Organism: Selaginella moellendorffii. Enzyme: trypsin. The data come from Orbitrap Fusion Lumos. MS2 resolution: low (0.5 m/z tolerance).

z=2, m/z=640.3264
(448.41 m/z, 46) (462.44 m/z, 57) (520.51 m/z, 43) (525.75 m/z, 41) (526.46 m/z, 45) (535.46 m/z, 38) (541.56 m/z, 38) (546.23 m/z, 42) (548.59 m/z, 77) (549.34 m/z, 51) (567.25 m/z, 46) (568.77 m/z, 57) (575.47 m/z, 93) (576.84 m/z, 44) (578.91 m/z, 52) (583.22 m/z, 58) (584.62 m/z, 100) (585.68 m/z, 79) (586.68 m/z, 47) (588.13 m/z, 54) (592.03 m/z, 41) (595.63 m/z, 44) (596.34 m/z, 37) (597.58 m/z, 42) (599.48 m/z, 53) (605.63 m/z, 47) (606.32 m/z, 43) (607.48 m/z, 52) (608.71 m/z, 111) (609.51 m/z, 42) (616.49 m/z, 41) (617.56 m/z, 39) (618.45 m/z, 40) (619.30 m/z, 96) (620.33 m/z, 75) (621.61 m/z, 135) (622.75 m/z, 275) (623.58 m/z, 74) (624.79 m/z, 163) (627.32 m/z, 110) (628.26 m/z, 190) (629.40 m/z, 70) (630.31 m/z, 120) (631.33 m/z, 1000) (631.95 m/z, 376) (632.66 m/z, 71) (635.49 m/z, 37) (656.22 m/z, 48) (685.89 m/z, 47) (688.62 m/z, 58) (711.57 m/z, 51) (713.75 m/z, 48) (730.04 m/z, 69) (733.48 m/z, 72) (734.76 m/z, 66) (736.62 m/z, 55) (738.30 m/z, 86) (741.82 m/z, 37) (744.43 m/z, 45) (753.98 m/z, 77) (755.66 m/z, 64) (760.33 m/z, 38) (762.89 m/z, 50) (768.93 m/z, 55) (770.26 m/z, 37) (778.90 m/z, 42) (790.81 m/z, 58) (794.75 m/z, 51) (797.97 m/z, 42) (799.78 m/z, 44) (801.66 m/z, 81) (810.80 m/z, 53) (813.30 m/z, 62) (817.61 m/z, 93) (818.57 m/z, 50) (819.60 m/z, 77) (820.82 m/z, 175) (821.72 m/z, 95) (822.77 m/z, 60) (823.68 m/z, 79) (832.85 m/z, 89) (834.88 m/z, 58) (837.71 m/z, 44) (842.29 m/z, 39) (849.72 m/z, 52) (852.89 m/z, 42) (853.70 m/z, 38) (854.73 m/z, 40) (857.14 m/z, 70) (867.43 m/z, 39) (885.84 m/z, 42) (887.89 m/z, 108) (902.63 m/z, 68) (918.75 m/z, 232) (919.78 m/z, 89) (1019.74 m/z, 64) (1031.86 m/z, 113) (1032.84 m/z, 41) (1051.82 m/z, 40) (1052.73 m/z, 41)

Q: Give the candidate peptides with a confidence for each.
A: M[Oxidation]TLTELLDEAK
Certainty: secure, 99%

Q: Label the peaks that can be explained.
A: 462.44 [y4] | 575.47 [y5] | 631.33 [precursor-H2O(2+)] | 817.61 [y7] | 918.75 [y8] | 919.78 [y8 iso1] | 1031.86 [y9] | 1032.84 [y9 iso1]

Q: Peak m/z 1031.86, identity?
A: The signal at m/z 1031.86 corresponds to y9, namely the last 9 residues (LTELLDEAK), charge 1+.

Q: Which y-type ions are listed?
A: y4, y5, y7, y8 and y9.

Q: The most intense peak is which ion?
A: Identity of m/z 631.33: precursor-H2O(2+) - the whole peptide after loss of water.